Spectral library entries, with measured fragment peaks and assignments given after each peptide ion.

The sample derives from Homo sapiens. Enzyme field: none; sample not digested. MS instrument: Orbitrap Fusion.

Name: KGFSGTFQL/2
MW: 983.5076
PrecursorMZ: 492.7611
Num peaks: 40
84.044 18 Imm-Q-NH3
84.081 13 Imm-K-NH3
86.096 23 Imm-L/I
101.071 12 Imm-Q
120.081 46 Imm-F
129.066 2
129.102 5
132.102 25 y1
165.102 2
197.128 7
242.150 8 y2-H2O
243.134 13 y2-NH3
260.161 5 y2
276.134 6 int. FQ
315.182 2 b3-H2O
333.192 4 b3
390.203 4 y3-NH3
402.214 2 b4-H2O
420.225 3 b4
475.245 2
477.246 4 b5
483.756 4 precursor-H2O^2
542.272 3
550.298 2 a6
560.283 20 b6-H2O
578.294 37 b6
679.356 4
689.338 3
697.366 8 a7
707.351 12 b7-H2O
725.362 55 b7
742.388 23
758.450 2
825.425 5 a8
835.409 9 b8-H2O
836.396 4 b8-NH3
853.419 100 b8
921.483 6
967.491 18
984.514 46 precursor
Assignment confidence: very high

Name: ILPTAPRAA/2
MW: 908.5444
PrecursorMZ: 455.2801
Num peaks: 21
86.096 13 Imm-L/I
129.102 1
171.113 2 int. PT-CO
173.128 1
181.097 2 int. PT-H2O
199.108 2 int. PT
199.181 8 a2
227.176 6 b2
237.135 2
239.089 3
252.134 1
300.167 1 y3-NH3
308.172 2
397.220 3 y4-NH3
414.246 6 y4
485.283 9 y5
586.331 16 y6
596.316 2
665.375 2 y7-H2O
683.383 100 y7
796.468 1 y8
Assignment confidence: very high

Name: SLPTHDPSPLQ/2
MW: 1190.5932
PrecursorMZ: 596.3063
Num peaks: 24
110.071 1 Imm-H
130.050 4 y1-NH3
147.076 9 y1
173.129 8 a2
183.149 2 int. LP-CO
201.124 2 b2
211.144 1 int. LP
253.093 2 int. HD
357.213 4 y3
451.194 6 int. PTHD
541.299 2 y5
617.268 2
635.279 4 int. PTHDPS
651.309 3 b6
714.315 1
732.333 2
817.390 3 b8-H2O
835.394 6 b8
845.415 6
932.450 1 b9
991.483 35 y9
1045.531 11 b10
1173.592 1
1191.601 100 precursor
Assignment confidence: very high

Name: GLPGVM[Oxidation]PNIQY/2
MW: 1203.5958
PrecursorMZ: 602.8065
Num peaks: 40
86.095 42 Imm-L/I
101.071 14 Imm-Q
120.080 10
136.075 22 Imm-Y
143.117 28 a2
155.081 17 int. PG
165.054 12
171.113 10 b2
173.487 14
182.081 50 y1
212.103 20 int. PN
254.149 25 int. PGV
284.133 11
292.129 20 y2-H2O
293.113 18 y2-NH3
306.644 14
310.139 11 y2
325.187 9 b4
349.189 9
396.260 12 a5
401.185 64 int. PGVM[Oxidation]
424.256 43 b5
427.213 9
453.244 10 int. PNIQ
517.753 11
548.286 9
559.330 16
571.291 90 b6
600.276 10
612.282 43 int. PGVM[Oxidation]PN
634.319 89 y5
637.694 9
725.362 27
745.373 14
781.355 74 y6
853.423 21
895.466 45 b9
1023.529 100 b10
1034.487 11 y9
1068.335 9
Assignment confidence: very high

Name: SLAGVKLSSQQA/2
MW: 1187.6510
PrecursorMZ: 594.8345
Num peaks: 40
86.095 3 Imm-L/I
101.071 3 Imm-Q
129.102 6
158.092 2
173.129 26 a2
181.107 2
200.103 5 y2-H2O
201.087 4 y2-NH3
201.124 10 b2
218.114 5 y2
272.161 4 b3
285.011 5
299.063 5
356.072 13
357.069 8
400.258 2 a5
428.252 4 b5
469.316 3
477.183 3
494.779 2 y10^2
573.008 2
585.829 2 precursor-H2O^2
669.434 4 b7
709.135 15
749.151 2
756.464 7 b8
761.420 7 y7
771.440 4
899.496 7 y9-H2O
917.511 6 y9
971.552 16 b10
972.458 3
988.549 12 y10
1002.529 5
1070.531 7
1071.615 3 a11
1099.617 28 b11
1123.608 6
1171.640 15
1188.659 100 precursor
Assignment confidence: very high